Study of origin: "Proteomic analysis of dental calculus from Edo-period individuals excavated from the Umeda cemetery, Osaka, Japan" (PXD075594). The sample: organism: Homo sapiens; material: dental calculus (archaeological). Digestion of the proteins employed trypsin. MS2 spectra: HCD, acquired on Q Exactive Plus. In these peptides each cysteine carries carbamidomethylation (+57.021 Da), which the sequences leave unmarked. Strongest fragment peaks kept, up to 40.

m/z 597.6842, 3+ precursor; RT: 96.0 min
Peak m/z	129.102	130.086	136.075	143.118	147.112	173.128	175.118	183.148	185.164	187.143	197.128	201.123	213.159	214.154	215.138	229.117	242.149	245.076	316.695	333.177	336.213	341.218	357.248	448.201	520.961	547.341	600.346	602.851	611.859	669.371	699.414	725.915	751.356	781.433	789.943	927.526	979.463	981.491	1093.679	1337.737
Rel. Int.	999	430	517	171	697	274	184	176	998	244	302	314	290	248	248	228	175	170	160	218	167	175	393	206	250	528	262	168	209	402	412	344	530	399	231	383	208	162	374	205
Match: VIQIDEPAIREGLPLK
Confidence: fairly confident
Formula: C81H139N21O24
Calculated monoisotopic mass: 1790.0302 Da
Mass error: +0.3 ppm
Intensity explained: 61%
Cleavages seen: 7 of 15
Explained peaks:
  147.112 y1
  357.248 y3
  1093.679 y10
  547.341 y10(2+)
  611.859 y11(2+)
  1337.737 y12
  669.371 y12(2+)
  725.915 y13(2+)
  789.943 y14(2+)
  213.159 b2
  341.218 b3
  129.102 y1-H2O
  130.086 y1-NH3
  602.851 y11-H2O(2+)
  781.433 y14-NH3(2+)
  185.164 a2
  201.123 int. ID-CO
  214.154 int. IQ-CO
  229.117 int. ID
  242.149 int. IQ
  245.076 int. DE
Likely co-fragmented peptide: TIRQTVIDLGFVDGEK [z=3] - b2 215.138, y3 333.177, y4 448.201, b5 600.346, b6 699.414, y7 751.356, b8 927.526